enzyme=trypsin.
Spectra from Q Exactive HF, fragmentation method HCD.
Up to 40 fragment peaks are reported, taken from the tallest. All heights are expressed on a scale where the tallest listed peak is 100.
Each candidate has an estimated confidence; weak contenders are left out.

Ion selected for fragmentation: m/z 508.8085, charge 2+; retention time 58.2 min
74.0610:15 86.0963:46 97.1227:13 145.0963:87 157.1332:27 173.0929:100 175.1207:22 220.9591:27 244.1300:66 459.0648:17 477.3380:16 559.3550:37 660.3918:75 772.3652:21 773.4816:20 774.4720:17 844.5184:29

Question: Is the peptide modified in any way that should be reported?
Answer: No.

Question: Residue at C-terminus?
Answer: Arginine, written R.

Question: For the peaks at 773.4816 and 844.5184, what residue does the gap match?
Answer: The peaks are 71.0368 apart, matching alanine (A) with residue mass 71.0371.

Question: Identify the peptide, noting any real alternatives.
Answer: TAAITTVLAR
How sure: confident, 99%
Lower-ranked matches: none found

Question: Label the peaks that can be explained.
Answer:
| m/z | ion |
|---|---|
| 74.06 | a1 |
| 86.10 | immonium L/I |
| 145.10 | a2 |
| 173.09 | b2 |
| 175.12 | y1 |
| 244.13 | b3 |
| 559.36 | y5 |
| 660.39 | y6 |
| 773.48 | y7 |
| 844.52 | y8 |

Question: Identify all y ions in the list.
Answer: y1, y5, y6, y7 and y8.